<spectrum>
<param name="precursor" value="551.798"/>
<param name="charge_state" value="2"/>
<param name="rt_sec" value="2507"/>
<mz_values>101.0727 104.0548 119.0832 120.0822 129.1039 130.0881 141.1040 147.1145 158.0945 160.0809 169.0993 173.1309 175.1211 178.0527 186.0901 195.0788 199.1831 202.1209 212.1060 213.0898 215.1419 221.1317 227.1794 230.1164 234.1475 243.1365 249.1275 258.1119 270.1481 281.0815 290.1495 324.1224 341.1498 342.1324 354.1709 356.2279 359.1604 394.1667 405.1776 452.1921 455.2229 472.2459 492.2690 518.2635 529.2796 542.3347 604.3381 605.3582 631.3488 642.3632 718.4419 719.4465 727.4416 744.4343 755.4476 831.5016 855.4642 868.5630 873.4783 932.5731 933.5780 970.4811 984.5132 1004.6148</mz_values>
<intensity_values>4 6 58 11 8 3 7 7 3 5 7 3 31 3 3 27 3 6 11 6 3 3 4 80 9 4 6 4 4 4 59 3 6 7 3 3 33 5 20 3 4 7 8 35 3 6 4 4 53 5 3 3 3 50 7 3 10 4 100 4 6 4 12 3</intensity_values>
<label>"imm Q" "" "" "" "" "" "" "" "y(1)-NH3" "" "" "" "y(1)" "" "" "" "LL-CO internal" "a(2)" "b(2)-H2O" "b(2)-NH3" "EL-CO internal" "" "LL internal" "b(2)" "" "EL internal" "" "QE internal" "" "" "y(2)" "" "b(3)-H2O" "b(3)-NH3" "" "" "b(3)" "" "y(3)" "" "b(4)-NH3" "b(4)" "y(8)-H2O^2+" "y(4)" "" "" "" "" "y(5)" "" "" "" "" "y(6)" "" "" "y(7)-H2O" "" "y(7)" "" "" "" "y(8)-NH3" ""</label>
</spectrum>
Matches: {"TQELLIDDR": "99%"}
PTMs: none
Molecular formula: C46H79N13O18
Calculated mass: 1101.5666 Da
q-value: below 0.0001
Measured neutral mass: 1101.581 Da

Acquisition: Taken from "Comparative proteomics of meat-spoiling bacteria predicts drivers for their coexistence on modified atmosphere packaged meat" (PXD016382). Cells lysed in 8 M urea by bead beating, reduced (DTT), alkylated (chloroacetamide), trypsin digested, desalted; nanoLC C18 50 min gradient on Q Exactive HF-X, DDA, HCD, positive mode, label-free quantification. The sample: material: bacterial cells; medium: meat simulation medium; time: exponential growth phase. The proteins were cleaved with trypsin. Measured on Q Exactive HF-X (HCD).